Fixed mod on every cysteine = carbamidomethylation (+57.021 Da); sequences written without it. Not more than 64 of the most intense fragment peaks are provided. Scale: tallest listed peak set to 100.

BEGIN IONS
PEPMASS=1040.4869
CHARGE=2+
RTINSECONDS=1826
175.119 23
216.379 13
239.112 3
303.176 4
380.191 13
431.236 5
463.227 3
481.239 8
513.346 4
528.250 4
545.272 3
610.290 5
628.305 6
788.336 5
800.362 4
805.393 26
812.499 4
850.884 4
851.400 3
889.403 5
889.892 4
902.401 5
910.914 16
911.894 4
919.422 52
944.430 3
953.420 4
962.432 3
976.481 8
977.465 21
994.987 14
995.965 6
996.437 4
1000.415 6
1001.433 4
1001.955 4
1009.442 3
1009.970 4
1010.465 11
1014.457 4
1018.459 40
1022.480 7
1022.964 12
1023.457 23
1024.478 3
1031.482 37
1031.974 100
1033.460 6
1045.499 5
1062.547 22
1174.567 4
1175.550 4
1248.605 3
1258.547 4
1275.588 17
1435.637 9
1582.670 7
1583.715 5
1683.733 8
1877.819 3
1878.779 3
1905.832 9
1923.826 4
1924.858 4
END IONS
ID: LEHTFCTETRPYNQGAR (0.99)
Mods: only the fixed ones
Chemical formula: C88H134N28O29S
Theoretical neutral mass: 2078.9592 Da
Mass error: +0.0 ppm
Explained intensity: 63%
Bond coverage: 12 of 16
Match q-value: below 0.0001
Protein match: Methylthioribose-1-phosphate isomerase (Mri1, Q9CQT1)
Protein positions: 194-210
Taxon: Mus musculus
Labelled peaks:
175.119 → y1
239.112 → int(HT)
303.176 → y3
380.191 → b3
431.236 → y4
463.227 → b4-H2O
481.239 → b4
528.250 → y5-NH3
545.272 → y5
610.290 → b5-H2O
628.305 → b5
788.336 → b6
800.362 → y13 2+
805.393 → y7
850.884 → y14 2+
889.403 → b7
910.914 → y15-NH3 2+
919.422 → y15 2+
944.430 → b16-H2O 2+
953.420 → b16 2+
1000.415 → b8-H2O
1031.482 → precursor-H2O 2+
1031.974 → precursor-NH3 2+
1045.499 → y9-NH3
1062.547 → y9
1174.567 → y10-NH3
1258.547 → b10-NH3
1275.588 → b10
1435.637 → y12-NH3
1683.733 → y14-NH3
1905.832 → b16

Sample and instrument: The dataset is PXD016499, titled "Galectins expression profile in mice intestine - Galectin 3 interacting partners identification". Organism(s): Mus musculus. Experimental condition: strain: C57BL/6; material: jejunum enterocytes. Digested with trypsin. Peptides were fragmented with HCD.